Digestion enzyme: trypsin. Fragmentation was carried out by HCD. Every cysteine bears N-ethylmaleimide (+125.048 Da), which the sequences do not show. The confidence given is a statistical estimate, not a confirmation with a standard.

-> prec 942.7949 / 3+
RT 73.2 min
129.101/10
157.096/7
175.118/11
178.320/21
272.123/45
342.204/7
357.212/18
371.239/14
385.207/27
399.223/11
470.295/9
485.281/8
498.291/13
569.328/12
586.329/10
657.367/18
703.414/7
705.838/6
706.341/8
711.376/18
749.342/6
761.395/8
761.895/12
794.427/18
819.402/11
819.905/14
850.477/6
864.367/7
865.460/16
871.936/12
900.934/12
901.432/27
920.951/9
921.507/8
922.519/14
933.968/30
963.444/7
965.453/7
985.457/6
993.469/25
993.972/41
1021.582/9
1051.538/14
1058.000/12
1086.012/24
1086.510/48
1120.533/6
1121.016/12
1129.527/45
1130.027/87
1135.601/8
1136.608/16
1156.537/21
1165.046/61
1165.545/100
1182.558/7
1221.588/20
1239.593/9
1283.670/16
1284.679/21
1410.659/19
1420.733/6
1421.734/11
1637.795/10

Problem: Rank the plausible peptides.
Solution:
* GVDLLASGQGQYGGLGNGMWAHATNPVR - almost certain

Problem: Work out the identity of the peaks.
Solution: 1165.545 is y10-NH3, 1130.027 is y22(2+) iso1, 1165.046 is y23(2+), 1086.510 is y21(2+) iso1, 272.123 is b3, 1129.527 is y22(2+), 993.972 is y19(2+) iso1, 385.207 is b4, 993.469 is y19(2+), 1086.012 is y21(2+), 1156.537 is y23-NH3(2+), 1221.588 is y24(2+), 1410.659 is y13, 657.367 is y6, 357.212 is a4, 794.427 is y7, 865.460 is y8, 371.239 is y3, 1051.538 is y9, 819.905 is y16(2+) iso1, 498.291 is b5, 900.934 is y17(2+), 569.328 is b6, 1121.016 is b23(2+), 819.402 is y16(2+), 175.118 is y1, 586.329 is y5, 1637.795 is y16, 129.101 is a2, 470.295 is a5, 1239.593 is y11, 485.281 is y4, 706.341 is y13(2+) iso1, 342.204 is int(DLL), 157.096 is b2, 1120.533 is y22-H2O(2+), 705.838 is y13(2+)

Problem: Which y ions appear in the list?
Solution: y1, y3, y4, y5, y6, y7, y8, y9, y11, y13, y16, y17, y19, y21, y22, y23 and y24.

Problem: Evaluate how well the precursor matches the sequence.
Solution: The expected m/z is 942.7962, making the error -1.4 ppm.